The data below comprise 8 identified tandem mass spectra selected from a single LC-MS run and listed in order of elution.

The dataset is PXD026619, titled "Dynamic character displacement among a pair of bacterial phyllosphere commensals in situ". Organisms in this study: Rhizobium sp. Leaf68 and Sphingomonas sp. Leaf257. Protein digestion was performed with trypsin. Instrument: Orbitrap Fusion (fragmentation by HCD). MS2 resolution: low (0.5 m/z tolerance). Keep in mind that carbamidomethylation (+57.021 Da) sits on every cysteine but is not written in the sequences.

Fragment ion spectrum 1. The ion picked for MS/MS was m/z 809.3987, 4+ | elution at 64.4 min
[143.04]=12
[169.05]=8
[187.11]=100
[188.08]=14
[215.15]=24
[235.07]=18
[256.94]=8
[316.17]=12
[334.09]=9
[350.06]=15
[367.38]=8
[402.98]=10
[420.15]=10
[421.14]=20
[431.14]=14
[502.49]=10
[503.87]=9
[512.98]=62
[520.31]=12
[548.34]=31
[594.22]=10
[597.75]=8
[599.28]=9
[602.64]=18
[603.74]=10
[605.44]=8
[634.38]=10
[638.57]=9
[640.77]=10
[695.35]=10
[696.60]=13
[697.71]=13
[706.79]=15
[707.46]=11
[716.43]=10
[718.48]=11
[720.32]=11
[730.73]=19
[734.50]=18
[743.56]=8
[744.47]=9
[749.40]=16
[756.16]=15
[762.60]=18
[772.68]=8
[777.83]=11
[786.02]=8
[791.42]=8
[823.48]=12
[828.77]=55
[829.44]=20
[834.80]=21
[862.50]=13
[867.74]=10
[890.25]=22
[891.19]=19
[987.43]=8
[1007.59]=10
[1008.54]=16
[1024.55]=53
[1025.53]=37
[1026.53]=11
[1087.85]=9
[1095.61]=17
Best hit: TLSM[+15.9949]DAVQQANSGHPGTPM[+15.9949]ALAPVGHTIWSK (confidence 99%)
Chemical formula: C139H220N40O45S2
Peak identities:
[143.04]=12 = ?
[169.05]=8 = ?
[187.11]=100 = a2
[188.08]=14 = ?
[215.15]=24 = b2
[235.07]=18 = ?
[256.94]=8 = ?
[316.17]=12 = ?
[334.09]=9 = ?
[350.06]=15 = ?
[367.38]=8 = ?
[402.98]=10 = ?
[420.15]=10 = y3
[421.14]=20 = ?
[431.14]=14 = ?
[502.49]=10 = ?
[503.87]=9 = ?
[512.98]=62 = y9++
[520.31]=12 = ?
[548.34]=31 = y10++
[594.22]=10 = ?
[597.75]=8 = ?
[599.28]=9 = ?
[602.64]=18 = ?
[603.74]=10 = ?
[605.44]=8 = ?
[634.38]=10 = y5
[638.57]=9 = ?
[640.77]=10 = ?
[695.35]=10 = ?
[696.60]=13 = ?
[697.71]=13 = ?
[706.79]=15 = ?
[707.46]=11 = ?
[716.43]=10 = ?
[718.48]=11 = ?
[720.32]=11 = ?
[730.73]=19 = ?
[734.50]=18 = b7
[743.56]=8 = ?
[744.47]=9 = ?
[749.40]=16 = ?
[756.16]=15 = ?
[762.60]=18 = y14++
[772.68]=8 = ?
[777.83]=11 = b15++
[786.02]=8 = ?
[791.42]=8 = ?
[823.48]=12 = ?
[828.77]=55 = ?
[829.44]=20 = ?
[834.80]=21 = ?
[862.50]=13 = b8
[867.74]=10 = ?
[890.25]=22 = y17++
[891.19]=19 = ?
[987.43]=8 = ?
[1007.59]=10 = y9-NH3 or y29+++
[1008.54]=16 = ?
[1024.55]=53 = y9
[1025.53]=37 = y9 13C
[1026.53]=11 = ?
[1087.85]=9 = y21++
[1095.61]=17 = y10

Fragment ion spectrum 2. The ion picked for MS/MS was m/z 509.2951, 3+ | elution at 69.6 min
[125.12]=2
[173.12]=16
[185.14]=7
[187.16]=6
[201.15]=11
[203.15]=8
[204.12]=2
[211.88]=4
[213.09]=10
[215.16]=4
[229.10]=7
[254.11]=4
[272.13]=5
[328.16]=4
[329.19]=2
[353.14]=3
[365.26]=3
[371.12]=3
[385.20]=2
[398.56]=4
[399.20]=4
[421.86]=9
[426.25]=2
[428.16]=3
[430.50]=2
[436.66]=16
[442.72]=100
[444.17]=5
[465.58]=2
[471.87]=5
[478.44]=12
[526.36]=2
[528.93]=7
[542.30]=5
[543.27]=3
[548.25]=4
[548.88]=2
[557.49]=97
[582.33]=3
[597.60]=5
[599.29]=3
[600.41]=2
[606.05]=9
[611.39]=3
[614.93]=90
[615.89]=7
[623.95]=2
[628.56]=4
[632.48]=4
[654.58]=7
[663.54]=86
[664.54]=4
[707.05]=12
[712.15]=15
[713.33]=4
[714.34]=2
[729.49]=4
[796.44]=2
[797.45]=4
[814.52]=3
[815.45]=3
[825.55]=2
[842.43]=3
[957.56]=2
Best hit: LSPDGTLLTSLRPR (confidence 99%)
Chemical formula: C66H116N20O21
Peak identities:
[125.12]=2 = ?
[173.12]=16 = a2
[185.14]=7 = ?
[187.16]=6 = ?
[201.15]=11 = b2
[203.15]=8 = ?
[204.12]=2 = ?
[211.88]=4 = ?
[213.09]=10 = ?
[215.16]=4 = ?
[229.10]=7 = ?
[254.11]=4 = ?
[272.13]=5 = y2
[328.16]=4 = ?
[329.19]=2 = ?
[353.14]=3 = ?
[365.26]=3 = ?
[371.12]=3 = ?
[385.20]=2 = ?
[398.56]=4 = ?
[399.20]=4 = ?
[421.86]=9 = y7++
[426.25]=2 = ?
[428.16]=3 = y3
[430.50]=2 = ?
[436.66]=16 = y12-H2O+++
[442.72]=100 = y12+++
[444.17]=5 = ?
[465.58]=2 = ?
[471.87]=5 = ?
[478.44]=12 = y8++
[526.36]=2 = ?
[528.93]=7 = y9++
[542.30]=5 = ?
[543.27]=3 = ?
[548.25]=4 = ?
[548.88]=2 = ?
[557.49]=97 = y10++
[582.33]=3 = ?
[597.60]=5 = ?
[599.29]=3 = ?
[600.41]=2 = ?
[606.05]=9 = y11-H2O++
[611.39]=3 = ?
[614.93]=90 = y11++
[615.89]=7 = ?
[623.95]=2 = ?
[628.56]=4 = ?
[632.48]=4 = ?
[654.58]=7 = ?
[663.54]=86 = y12++
[664.54]=4 = ?
[707.05]=12 = y13++
[712.15]=15 = ?
[713.33]=4 = ?
[714.34]=2 = ?
[729.49]=4 = y6
[796.44]=2 = ?
[797.45]=4 = b8
[814.52]=3 = ?
[815.45]=3 = ?
[825.55]=2 = ?
[842.43]=3 = y7
[957.56]=2 = ?

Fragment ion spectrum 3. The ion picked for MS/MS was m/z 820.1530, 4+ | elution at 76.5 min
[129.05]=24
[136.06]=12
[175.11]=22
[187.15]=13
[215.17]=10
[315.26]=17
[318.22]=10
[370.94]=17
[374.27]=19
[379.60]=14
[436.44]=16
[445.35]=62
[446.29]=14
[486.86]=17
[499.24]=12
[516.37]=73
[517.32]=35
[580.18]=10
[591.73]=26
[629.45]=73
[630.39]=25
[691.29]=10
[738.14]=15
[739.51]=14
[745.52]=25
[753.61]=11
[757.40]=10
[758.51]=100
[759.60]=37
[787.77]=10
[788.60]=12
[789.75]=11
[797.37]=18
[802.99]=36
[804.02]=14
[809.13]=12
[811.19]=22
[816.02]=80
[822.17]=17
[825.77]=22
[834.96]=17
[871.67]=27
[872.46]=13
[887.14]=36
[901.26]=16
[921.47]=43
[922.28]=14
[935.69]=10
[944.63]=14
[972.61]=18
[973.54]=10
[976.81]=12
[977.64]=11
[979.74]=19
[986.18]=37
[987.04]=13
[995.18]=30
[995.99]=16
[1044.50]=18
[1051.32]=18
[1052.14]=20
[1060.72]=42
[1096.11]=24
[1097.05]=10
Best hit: KAGMEPSDIDYINAHGTSTMADTIELAAAKR (confidence 99%)
Chemical formula: C138H225N39O49S2
Peak identities:
[129.05]=24 = b3++
[136.06]=12 = immonium Y
[175.11]=22 = y1
[187.15]=13 = ?
[215.17]=10 = ?
[315.26]=17 = y6++
[318.22]=10 = ?
[370.94]=17 = ?
[374.27]=19 = y3
[379.60]=14 = ?
[436.44]=16 = y8++
[445.35]=62 = y4
[446.29]=14 = y4 13C
[486.86]=17 = y9++
[499.24]=12 = b5-H2O or y5-NH3
[516.37]=73 = y5
[517.32]=35 = ?
[580.18]=10 = ?
[591.73]=26 = ?
[629.45]=73 = y6
[630.39]=25 = y6 13C
[691.29]=10 = ?
[738.14]=15 = ?
[739.51]=14 = y14++ or y21-H2O+++
[745.52]=25 = ?
[753.61]=11 = b14++
[757.40]=10 = ?
[758.51]=100 = y7
[759.60]=37 = y7 13C
[787.77]=10 = ?
[788.60]=12 = ?
[789.75]=11 = ?
[797.37]=18 = ?
[802.99]=36 = ?
[804.02]=14 = ?
[809.13]=12 = ?
[811.19]=22 = ?
[816.02]=80 = prec-H2O++++
[822.17]=17 = b15++
[825.77]=22 = ?
[834.96]=17 = ?
[871.67]=27 = y8
[872.46]=13 = ?
[887.14]=36 = y17++
[901.26]=16 = b17++
[921.47]=43 = y26+++ or b26+++
[922.28]=14 = ?
[935.69]=10 = b18-H2O++
[944.63]=14 = b18++
[972.61]=18 = y9
[973.54]=10 = y9 13C
[976.81]=12 = ?
[977.64]=11 = ?
[979.74]=19 = y19++
[986.18]=37 = b19-H2O++
[987.04]=13 = ?
[995.18]=30 = b19++
[995.99]=16 = ?
[1044.50]=18 = b10
[1051.32]=18 = ?
[1052.14]=20 = ?
[1060.72]=42 = b20++
[1096.11]=24 = b21++
[1097.05]=10 = ?

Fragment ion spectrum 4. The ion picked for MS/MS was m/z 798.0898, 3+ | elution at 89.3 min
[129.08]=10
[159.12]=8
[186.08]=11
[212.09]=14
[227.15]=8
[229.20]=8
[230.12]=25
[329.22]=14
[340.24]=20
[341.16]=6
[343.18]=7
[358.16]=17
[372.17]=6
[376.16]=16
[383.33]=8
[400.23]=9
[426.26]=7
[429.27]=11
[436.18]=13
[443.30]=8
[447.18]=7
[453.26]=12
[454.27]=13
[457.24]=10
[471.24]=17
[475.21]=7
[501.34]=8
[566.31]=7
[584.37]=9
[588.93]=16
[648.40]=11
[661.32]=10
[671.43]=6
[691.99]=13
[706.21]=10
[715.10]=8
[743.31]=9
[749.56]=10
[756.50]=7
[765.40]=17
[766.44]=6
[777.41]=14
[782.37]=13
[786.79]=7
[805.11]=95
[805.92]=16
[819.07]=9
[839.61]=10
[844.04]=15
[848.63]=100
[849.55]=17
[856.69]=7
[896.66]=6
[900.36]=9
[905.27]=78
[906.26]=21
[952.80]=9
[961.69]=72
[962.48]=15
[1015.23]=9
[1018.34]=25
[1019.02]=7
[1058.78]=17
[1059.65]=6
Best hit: GATQIILSPENSYLKEFTAPGR (confidence 99%)
Chemical formula: C107H170N28O34
Peak identities:
[129.08]=10 = b2
[159.12]=8 = ?
[186.08]=11 = ?
[212.09]=14 = b3-H2O
[227.15]=8 = ?
[229.20]=8 = ?
[230.12]=25 = b3
[329.22]=14 = y3
[340.24]=20 = ?
[341.16]=6 = ?
[343.18]=7 = ?
[358.16]=17 = b4
[372.17]=6 = ?
[376.16]=16 = ?
[383.33]=8 = ?
[400.23]=9 = y4
[426.26]=7 = ?
[429.27]=11 = ?
[436.18]=13 = ?
[443.30]=8 = ?
[447.18]=7 = ?
[453.26]=12 = b5-H2O or y8++
[454.27]=13 = b5-NH3
[457.24]=10 = ?
[471.24]=17 = b5
[475.21]=7 = ?
[501.34]=8 = y5
[566.31]=7 = b6-H2O
[584.37]=9 = b6
[588.93]=16 = ?
[648.40]=11 = y6
[661.32]=10 = ?
[671.43]=6 = ?
[691.99]=13 = y12++
[706.21]=10 = ?
[715.10]=8 = ?
[743.31]=9 = ?
[749.56]=10 = ?
[756.50]=7 = ?
[765.40]=17 = ?
[766.44]=6 = ?
[777.41]=14 = y7
[782.37]=13 = ?
[786.79]=7 = ?
[805.11]=95 = y14++
[805.92]=16 = ?
[819.07]=9 = ?
[839.61]=10 = ?
[844.04]=15 = ?
[848.63]=100 = y15++
[849.55]=17 = ?
[856.69]=7 = ?
[896.66]=6 = ?
[900.36]=9 = ?
[905.27]=78 = y16++
[906.26]=21 = ?
[952.80]=9 = ?
[961.69]=72 = y17++
[962.48]=15 = ?
[1015.23]=9 = ?
[1018.34]=25 = y18++
[1019.02]=7 = ?
[1058.78]=17 = ?
[1059.65]=6 = ?

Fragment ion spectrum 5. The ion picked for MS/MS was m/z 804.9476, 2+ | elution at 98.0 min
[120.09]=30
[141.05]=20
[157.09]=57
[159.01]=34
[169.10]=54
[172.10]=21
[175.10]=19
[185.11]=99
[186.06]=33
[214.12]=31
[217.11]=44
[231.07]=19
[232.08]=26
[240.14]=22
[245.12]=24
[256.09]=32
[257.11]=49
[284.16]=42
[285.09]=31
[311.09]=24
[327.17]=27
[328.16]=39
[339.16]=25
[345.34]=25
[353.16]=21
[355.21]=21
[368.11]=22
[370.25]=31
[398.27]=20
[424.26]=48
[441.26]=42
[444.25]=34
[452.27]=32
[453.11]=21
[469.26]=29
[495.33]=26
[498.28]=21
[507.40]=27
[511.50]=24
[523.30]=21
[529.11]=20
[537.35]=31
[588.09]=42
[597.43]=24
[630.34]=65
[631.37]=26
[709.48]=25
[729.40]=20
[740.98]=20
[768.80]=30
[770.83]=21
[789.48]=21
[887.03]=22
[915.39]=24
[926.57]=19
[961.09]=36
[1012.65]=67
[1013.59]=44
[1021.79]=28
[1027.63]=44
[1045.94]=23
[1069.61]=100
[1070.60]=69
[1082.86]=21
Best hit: ALVNAAGPWVADVIGR (confidence 99%)
Chemical formula: C73H117N21O20
Protein match: Glycerol-3-phosphate dehydrogenase (N4G62_18325, A0ABU5LVN0)
Protein positions: 207-222
Peak identities:
[120.09]=30 = ?
[141.05]=20 = ?
[157.09]=57 = a2
[159.01]=34 = immonium W
[169.10]=54 = ?
[172.10]=21 = ?
[175.10]=19 = y1
[185.11]=99 = b2
[186.06]=33 = ?
[214.12]=31 = y2-H2O
[217.11]=44 = ?
[231.07]=19 = ?
[232.08]=26 = y2
[240.14]=22 = ?
[245.12]=24 = ?
[256.09]=32 = a3
[257.11]=49 = ?
[284.16]=42 = b3
[285.09]=31 = ?
[311.09]=24 = ?
[327.17]=27 = y3-H2O
[328.16]=39 = ?
[339.16]=25 = ?
[345.34]=25 = y3
[353.16]=21 = ?
[355.21]=21 = ?
[368.11]=22 = ?
[370.25]=31 = a4
[398.27]=20 = b4
[424.26]=48 = ?
[441.26]=42 = a5
[444.25]=34 = y4
[452.27]=32 = b5-NH3
[453.11]=21 = ?
[469.26]=29 = b5
[495.33]=26 = ?
[498.28]=21 = ?
[507.40]=27 = ?
[511.50]=24 = ?
[523.30]=21 = b6-NH3
[529.11]=20 = ?
[537.35]=31 = ?
[588.09]=42 = ?
[597.43]=24 = b7 or y12-H2O++
[630.34]=65 = y6
[631.37]=26 = y6 13C
[709.48]=25 = ?
[729.40]=20 = y7
[740.98]=20 = ?
[768.80]=30 = ?
[770.83]=21 = ?
[789.48]=21 = ?
[887.03]=22 = ?
[915.39]=24 = y8
[926.57]=19 = ?
[961.09]=36 = ?
[1012.65]=67 = y9
[1013.59]=44 = y9 13C
[1021.79]=28 = ?
[1027.63]=44 = ?
[1045.94]=23 = ?
[1069.61]=100 = y10
[1070.60]=69 = y10 13C
[1082.86]=21 = ?

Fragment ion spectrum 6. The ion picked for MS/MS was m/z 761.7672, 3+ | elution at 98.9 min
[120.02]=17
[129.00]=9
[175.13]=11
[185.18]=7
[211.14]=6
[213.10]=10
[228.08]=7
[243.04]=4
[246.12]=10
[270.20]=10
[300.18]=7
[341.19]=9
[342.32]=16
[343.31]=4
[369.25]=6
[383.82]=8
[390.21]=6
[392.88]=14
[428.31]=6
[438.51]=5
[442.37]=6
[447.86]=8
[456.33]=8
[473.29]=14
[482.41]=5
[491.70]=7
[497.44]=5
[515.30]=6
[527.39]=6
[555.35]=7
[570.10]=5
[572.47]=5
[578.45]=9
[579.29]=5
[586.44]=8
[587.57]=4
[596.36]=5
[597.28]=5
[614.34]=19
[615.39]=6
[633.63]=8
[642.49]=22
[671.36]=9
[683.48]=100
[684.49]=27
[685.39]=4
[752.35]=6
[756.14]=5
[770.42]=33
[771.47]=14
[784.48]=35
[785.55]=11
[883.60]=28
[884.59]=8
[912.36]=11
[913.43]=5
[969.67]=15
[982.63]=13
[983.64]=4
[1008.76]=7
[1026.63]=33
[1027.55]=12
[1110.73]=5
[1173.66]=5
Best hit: SKGELVGVIVQFGGQTPLNLAR (confidence 99%)
Chemical formula: C102H171N29O30
Protein match: Carbamoyl phosphate synthase large chain (carB, A0A147J1Q4)
Protein positions: 666-687
Peak identities:
[120.02]=17 = immonium F
[129.00]=9 = ?
[175.13]=11 = y1
[185.18]=7 = ?
[211.14]=6 = ?
[213.10]=10 = ?
[228.08]=7 = ?
[243.04]=4 = ?
[246.12]=10 = y2
[270.20]=10 = ?
[300.18]=7 = ?
[341.19]=9 = y3-H2O
[342.32]=16 = y6++ or y3-NH3
[343.31]=4 = ?
[369.25]=6 = ?
[383.82]=8 = ?
[390.21]=6 = ?
[392.88]=14 = y7++
[428.31]=6 = ?
[438.51]=5 = ?
[442.37]=6 = b9++
[447.86]=8 = ?
[456.33]=8 = y4-NH3
[473.29]=14 = y4
[482.41]=5 = ?
[491.70]=7 = ?
[497.44]=5 = ?
[515.30]=6 = b5
[527.39]=6 = ?
[555.35]=7 = ?
[570.10]=5 = ?
[572.47]=5 = ?
[578.45]=9 = y11-H2O++
[579.29]=5 = ?
[586.44]=8 = y5
[587.57]=4 = ?
[596.36]=5 = b6-H2O
[597.28]=5 = ?
[614.34]=19 = b6
[615.39]=6 = b6 13C
[633.63]=8 = ?
[642.49]=22 = y12-H2O++
[671.36]=9 = b7
[683.48]=100 = y6
[684.49]=27 = y6 13C
[685.39]=4 = ?
[752.35]=6 = b8-H2O
[756.14]=5 = ?
[770.42]=33 = b8
[771.47]=14 = b8 13C
[784.48]=35 = y7
[785.55]=11 = y7 13C
[883.60]=28 = b9
[884.59]=8 = b9 13C
[912.36]=11 = ?
[913.43]=5 = ?
[969.67]=15 = y9
[982.63]=13 = b10
[983.64]=4 = b10 13C
[1008.76]=7 = ?
[1026.63]=33 = y10
[1027.55]=12 = y10 13C
[1110.73]=5 = b11
[1173.66]=5 = y11

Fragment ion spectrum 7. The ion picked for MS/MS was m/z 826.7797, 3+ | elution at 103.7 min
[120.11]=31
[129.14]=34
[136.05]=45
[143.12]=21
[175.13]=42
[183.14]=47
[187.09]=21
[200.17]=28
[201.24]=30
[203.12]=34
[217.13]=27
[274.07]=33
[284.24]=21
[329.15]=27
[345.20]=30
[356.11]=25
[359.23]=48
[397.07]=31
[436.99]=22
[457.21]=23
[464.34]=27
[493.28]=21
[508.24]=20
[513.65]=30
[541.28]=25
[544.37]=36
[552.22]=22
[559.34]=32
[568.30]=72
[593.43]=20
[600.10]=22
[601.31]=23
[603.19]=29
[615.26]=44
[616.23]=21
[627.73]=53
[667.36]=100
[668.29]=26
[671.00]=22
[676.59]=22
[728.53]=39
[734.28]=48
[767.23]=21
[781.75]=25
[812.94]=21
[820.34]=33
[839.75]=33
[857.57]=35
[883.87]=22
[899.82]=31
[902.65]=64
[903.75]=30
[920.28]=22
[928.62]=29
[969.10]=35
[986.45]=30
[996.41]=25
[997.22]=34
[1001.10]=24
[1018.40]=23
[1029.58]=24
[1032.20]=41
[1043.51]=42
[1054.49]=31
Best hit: SHMVLVPFNLSPIDAELAAQAVR (confidence 99%)
Chemical formula: C111H180N30O32S
Protein match: ParA family protein (HKX05_05250, A0A7Y7UT77)
Protein positions: 104-126
Peak identities:
[120.11]=31 = immonium F
[129.14]=34 = ?
[136.05]=45 = ?
[143.12]=21 = ?
[175.13]=42 = y1
[183.14]=47 = ?
[187.09]=21 = ?
[200.17]=28 = ?
[201.24]=30 = ?
[203.12]=34 = ?
[217.13]=27 = ?
[274.07]=33 = y2
[284.24]=21 = ?
[329.15]=27 = ?
[345.20]=30 = y3
[356.11]=25 = b3
[359.23]=48 = ?
[397.07]=31 = ?
[436.99]=22 = ?
[457.21]=23 = ?
[464.34]=27 = ?
[493.28]=21 = ?
[508.24]=20 = ?
[513.65]=30 = ?
[541.28]=25 = ?
[544.37]=36 = y5
[552.22]=22 = ?
[559.34]=32 = ?
[568.30]=72 = b5
[593.43]=20 = ?
[600.10]=22 = ?
[601.31]=23 = ?
[603.19]=29 = ?
[615.26]=44 = y6
[616.23]=21 = y6 13C
[627.73]=53 = y12++
[667.36]=100 = b6
[668.29]=26 = b6 13C
[671.00]=22 = y13++
[676.59]=22 = ?
[728.53]=39 = y7
[734.28]=48 = ?
[767.23]=21 = ?
[781.75]=25 = ?
[812.94]=21 = ?
[820.34]=33 = ?
[839.75]=33 = ?
[857.57]=35 = y8
[883.87]=22 = ?
[899.82]=31 = ?
[902.65]=64 = ?
[903.75]=30 = ?
[920.28]=22 = ?
[928.62]=29 = y9
[969.10]=35 = ?
[986.45]=30 = ?
[996.41]=25 = ?
[997.22]=34 = ?
[1001.10]=24 = ?
[1018.40]=23 = ?
[1029.58]=24 = ?
[1032.20]=41 = ?
[1043.51]=42 = y10
[1054.49]=31 = ?

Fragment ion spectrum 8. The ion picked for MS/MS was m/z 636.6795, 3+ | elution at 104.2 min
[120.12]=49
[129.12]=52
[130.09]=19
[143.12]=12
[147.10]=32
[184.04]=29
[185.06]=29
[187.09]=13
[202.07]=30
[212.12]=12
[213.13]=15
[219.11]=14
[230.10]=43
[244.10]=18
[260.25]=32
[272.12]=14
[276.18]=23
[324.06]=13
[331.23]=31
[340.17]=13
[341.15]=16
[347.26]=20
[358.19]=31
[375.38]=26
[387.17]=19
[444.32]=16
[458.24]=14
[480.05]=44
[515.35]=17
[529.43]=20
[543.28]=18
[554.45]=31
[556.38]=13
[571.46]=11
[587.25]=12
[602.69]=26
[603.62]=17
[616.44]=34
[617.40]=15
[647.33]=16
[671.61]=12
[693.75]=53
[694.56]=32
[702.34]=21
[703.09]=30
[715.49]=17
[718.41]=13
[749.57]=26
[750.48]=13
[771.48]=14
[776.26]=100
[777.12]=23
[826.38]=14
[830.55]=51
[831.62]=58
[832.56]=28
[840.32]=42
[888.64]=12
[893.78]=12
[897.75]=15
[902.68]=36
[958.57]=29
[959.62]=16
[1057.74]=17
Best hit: NDQFQAFVKDVTAIALK (confidence 99%)
Chemical formula: C87H138N22O26
Protein match: Elongation factor Ts (tsf, A0ABU5LW71)
Protein positions: 86-102
Peak identities:
[120.12]=49 = immonium F
[129.12]=52 = y1-H2O
[130.09]=19 = ?
[143.12]=12 = ?
[147.10]=32 = y1
[184.04]=29 = ?
[185.06]=29 = ?
[187.09]=13 = ?
[202.07]=30 = a2
[212.12]=12 = b2-H2O
[213.13]=15 = ?
[219.11]=14 = ?
[230.10]=43 = b2
[244.10]=18 = ?
[260.25]=32 = y2
[272.12]=14 = ?
[276.18]=23 = ?
[324.06]=13 = ?
[331.23]=31 = y3
[340.17]=13 = b3-H2O
[341.15]=16 = b3-NH3
[347.26]=20 = ?
[358.19]=31 = b3
[375.38]=26 = ?
[387.17]=19 = ?
[444.32]=16 = y4
[458.24]=14 = ?
[480.05]=44 = y9++
[515.35]=17 = y5
[529.43]=20 = y10++
[543.28]=18 = ?
[554.45]=31 = ?
[556.38]=13 = ?
[571.46]=11 = ?
[587.25]=12 = ?
[602.69]=26 = ?
[603.62]=17 = ?
[616.44]=34 = y6
[617.40]=15 = y6 13C
[647.33]=16 = ?
[671.61]=12 = ?
[693.75]=53 = ?
[694.56]=32 = ?
[702.34]=21 = y13++
[703.09]=30 = ?
[715.49]=17 = y7
[718.41]=13 = ?
[749.57]=26 = ?
[750.48]=13 = ?
[771.48]=14 = ?
[776.26]=100 = y14++
[777.12]=23 = ?
[826.38]=14 = ?
[830.55]=51 = y8
[831.62]=58 = ?
[832.56]=28 = ?
[840.32]=42 = y15++
[888.64]=12 = y16-H2O++
[893.78]=12 = ?
[897.75]=15 = y16++
[902.68]=36 = ?
[958.57]=29 = y9
[959.62]=16 = y9 13C
[1057.74]=17 = y10